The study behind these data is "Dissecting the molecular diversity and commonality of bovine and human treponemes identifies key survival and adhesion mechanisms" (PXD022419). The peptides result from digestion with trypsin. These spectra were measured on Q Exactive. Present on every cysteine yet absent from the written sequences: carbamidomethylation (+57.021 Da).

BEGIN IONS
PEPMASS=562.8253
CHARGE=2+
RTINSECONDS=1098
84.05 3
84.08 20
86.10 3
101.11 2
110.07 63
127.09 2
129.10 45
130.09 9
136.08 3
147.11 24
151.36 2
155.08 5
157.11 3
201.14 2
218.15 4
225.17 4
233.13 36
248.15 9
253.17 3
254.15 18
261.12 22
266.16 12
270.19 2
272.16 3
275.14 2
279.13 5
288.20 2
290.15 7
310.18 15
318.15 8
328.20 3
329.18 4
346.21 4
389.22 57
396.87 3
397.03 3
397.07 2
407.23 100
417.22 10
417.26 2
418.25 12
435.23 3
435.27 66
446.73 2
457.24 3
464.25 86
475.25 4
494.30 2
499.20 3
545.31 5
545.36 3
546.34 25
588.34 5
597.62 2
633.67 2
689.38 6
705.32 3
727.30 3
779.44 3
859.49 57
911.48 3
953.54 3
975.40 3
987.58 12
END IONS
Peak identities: 147.11 y1 +K, 218.15 y2 +A, 346.21 y3 +Q, 475.25 y4 +E, 588.34 y5 +L, 689.38 y6 +T, 859.49 y8 +GI, 987.58 y9 +K, 494.30 y9^2, 266.16 b2 +HK, 779.44 b7, 129.10 y1-H2O, 130.09 y1-NH3, 328.20 y3-H2O, 329.18 y3-NH3, 457.24 y4-H2O, 248.15 b2-H2O, 254.15 internal-GIT-H2O, 272.16 internal-GIT, 84.05 Imm-E-H2O, 84.08 Imm-K-NH3, 86.10 Imm-L/I, 101.11 Imm-K, 110.07 Imm-H
Possible peptides:
  HKGITLEQAK [firm]
Calculated monoisotopic mass: 1123.6350 Da
Precursor neutral mass: 1123.636 Da